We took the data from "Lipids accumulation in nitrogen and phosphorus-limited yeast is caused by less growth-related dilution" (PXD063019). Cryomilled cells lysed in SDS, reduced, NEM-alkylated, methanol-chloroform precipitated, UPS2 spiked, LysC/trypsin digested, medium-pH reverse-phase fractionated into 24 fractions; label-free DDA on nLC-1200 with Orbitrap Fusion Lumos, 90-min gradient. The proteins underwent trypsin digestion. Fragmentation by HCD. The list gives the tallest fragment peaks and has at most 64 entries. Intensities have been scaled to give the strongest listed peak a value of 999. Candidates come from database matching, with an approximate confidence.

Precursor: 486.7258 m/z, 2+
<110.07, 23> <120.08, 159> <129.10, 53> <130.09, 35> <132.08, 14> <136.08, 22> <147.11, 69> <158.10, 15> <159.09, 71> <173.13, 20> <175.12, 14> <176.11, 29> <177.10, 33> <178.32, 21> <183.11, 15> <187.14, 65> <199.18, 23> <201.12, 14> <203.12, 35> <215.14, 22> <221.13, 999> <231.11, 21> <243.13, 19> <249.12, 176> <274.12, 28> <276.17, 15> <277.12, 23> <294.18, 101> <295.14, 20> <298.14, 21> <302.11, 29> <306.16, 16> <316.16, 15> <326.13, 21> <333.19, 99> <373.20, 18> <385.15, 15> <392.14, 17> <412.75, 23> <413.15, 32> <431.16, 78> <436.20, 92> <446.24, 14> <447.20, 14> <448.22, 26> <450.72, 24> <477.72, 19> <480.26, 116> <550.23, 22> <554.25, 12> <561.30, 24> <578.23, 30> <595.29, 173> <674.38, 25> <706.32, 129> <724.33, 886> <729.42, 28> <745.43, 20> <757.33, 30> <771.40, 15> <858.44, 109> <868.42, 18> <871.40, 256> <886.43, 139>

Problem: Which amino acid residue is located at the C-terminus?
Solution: Lysine, K.

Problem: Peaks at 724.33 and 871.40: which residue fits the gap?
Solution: The interval measures 147.07 and matches phenylalanine (F), residue mass 147.07.

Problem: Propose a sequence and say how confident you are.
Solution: TFEDWFK (0.99)

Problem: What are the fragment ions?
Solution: y1 (147.11), y2 (294.18), y3 (480.26), y4 (595.29), y5 (724.33), y6 (871.40), y6(2+) (436.20), b2 (249.12), y1-18 (129.10), y1-17 (130.09), y2-18 (276.17), y5-18 (706.32), b2-18 (231.11), a2 (221.13), prec-18(2+) (477.72), int DW-28 (274.12), int FE (277.12), int DW (302.11), int FED (392.14), int EDW-18 (413.15), int EDW (431.16), int FEDW (578.23), immonium F (120.08), immonium W (159.09)

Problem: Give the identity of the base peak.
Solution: m/z: 221.13 | Ion: a2 | Description: the first 2 residues (TF), charge 1+, minus CO

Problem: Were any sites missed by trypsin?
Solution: Count: 0.

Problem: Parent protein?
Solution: CBF/Mak21 family-domain containing protein (AAT19DRAFT_12600, A0A2T0AGQ8, Rhodotorula toruloides), residues 398 to 404; the same sequence is also encoded elsewhere (other genes: 3).